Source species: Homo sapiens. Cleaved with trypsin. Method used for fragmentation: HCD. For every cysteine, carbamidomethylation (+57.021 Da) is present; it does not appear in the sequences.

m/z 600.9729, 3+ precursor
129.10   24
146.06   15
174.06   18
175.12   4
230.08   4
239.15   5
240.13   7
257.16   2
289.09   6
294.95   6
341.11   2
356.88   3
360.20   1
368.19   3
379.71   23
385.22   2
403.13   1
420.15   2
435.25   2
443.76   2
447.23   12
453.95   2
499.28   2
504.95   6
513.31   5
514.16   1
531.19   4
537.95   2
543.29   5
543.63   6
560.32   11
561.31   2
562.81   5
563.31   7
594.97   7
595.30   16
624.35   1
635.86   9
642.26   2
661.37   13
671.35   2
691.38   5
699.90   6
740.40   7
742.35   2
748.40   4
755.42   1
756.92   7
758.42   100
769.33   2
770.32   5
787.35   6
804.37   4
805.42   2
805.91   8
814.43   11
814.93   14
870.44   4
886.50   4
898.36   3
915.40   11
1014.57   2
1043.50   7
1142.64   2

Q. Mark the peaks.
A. 175.12 = y1, 360.20 = y3, 447.23 = y4, 560.32 = y5, 661.37 = y6, 758.42 = y7, 379.71 = y7^2+, 886.50 = y8, 443.76 = y8^2+, 1014.57 = y9, 1142.64 = y10, 635.86 = y11^2+, 699.90 = y12^2+, 756.92 = y13^2+, 504.95 = y13^3+, 787.35 = b6, 915.40 = b7, 1043.50 = b8, 543.29 = y5-17, 740.40 = y7-18, 435.25 = y8-17^2+, 499.28 = y9-17^2+, 562.81 = y10-18^2+, 563.31 = y10-17^2+, 691.38 = y12-17^2+, 748.40 = y13-17^2+, 805.42 = y14-17^2+, 642.26 = b5-17, 769.33 = b6-18, 770.32 = b6-17, 594.97 = p-18^3+, 595.30 = p-17^3+, 257.16 = internal-QK, 385.22 = internal-QKQ, 513.31 = internal-KQQK

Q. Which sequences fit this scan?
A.
* (+43.01)-MNNQKQQKPTLSGQR - fairly high